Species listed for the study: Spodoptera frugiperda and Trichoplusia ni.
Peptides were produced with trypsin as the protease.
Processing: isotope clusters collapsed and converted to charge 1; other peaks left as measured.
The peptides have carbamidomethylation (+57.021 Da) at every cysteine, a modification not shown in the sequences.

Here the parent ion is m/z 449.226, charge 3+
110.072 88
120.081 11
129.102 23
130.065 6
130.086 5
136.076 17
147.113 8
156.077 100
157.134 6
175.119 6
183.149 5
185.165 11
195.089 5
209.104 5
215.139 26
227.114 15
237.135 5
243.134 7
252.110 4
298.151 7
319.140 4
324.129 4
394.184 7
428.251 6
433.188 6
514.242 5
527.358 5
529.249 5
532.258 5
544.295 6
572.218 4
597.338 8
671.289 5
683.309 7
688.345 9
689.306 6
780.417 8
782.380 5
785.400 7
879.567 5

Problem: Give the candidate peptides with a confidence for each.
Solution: LEEGHHVFVAAH [99%]

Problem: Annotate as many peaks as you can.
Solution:
mz,ion
110.072,imm. H
120.081,imm. F
156.077,y1
195.089,int(GH)
209.104,y2-H2O
215.139,a2
227.114,y2
237.135,int(HV)
243.134,b2
298.151,y3
324.129,int(EGH)
780.417,y7